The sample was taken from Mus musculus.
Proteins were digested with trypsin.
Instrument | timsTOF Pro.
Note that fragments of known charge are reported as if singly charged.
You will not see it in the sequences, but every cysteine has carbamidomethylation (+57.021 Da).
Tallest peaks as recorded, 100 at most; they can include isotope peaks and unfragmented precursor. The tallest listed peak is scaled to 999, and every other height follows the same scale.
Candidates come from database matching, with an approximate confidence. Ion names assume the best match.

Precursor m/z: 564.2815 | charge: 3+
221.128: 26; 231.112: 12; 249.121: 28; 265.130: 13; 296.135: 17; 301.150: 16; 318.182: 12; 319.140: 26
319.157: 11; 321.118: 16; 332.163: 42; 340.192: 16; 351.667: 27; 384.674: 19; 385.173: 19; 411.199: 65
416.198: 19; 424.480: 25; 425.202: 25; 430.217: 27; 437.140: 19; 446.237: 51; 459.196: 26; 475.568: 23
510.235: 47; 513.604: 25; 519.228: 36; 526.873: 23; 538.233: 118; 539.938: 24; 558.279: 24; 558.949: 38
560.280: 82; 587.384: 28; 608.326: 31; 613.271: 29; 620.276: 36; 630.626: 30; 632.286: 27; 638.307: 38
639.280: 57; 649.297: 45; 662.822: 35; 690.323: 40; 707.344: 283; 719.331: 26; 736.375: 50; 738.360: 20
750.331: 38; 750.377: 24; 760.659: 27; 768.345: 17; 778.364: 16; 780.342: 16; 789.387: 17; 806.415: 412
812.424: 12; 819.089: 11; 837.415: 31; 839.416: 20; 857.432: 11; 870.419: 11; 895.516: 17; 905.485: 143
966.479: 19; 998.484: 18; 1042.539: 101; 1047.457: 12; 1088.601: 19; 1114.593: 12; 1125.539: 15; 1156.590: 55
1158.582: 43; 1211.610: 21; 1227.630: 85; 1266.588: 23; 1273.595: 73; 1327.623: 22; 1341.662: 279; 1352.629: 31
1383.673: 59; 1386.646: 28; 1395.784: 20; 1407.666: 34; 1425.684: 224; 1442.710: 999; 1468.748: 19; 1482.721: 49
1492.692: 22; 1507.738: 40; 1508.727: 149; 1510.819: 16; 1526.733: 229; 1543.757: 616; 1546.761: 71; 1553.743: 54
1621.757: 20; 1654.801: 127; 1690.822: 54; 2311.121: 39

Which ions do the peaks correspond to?
mz,ion
1442.71,y14
1543.76,y15
806.42,y8
707.34,y7
1341.66,y13
1526.73,b15-H2O
1425.68,y14-NH3
905.49,y9
1042.54,y10
1227.63,y12
560.28,y6
1156.59,y11
1690.82,precursor
446.24,y5
649.30,b6
332.16,b3-H2O
690.32,y7-NH3
662.82,y13-NH3^2
249.12,b2
319.14,internal FNG
221.13,a2
558.28,precursor-H2O^3
385.17,b7-NH3^2
384.67,b7-H2O^2
966.48,b9-H2O
768.35,b7-H2O
789.39,y8-NH3
301.15,y3-NH3
318.18,y3
231.11,b2-H2O

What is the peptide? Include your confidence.
FTTNANHVVFNGAGNK
Posterior probability: 99%

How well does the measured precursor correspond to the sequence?
The mass error is +0.2 ppm, as the calculated m/z is 564.2814.

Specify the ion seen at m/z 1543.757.
You are looking at y15 at m/z 1543.757, which corresponds to the last 15 residues (TTNANHVVFNGAGNK), charge 1+.

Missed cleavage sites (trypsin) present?
Zero missed sites.

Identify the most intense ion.
mz=1442.710; ion=y14; description=the last 14 residues (TNANHVVFNGAGNK), charge 1+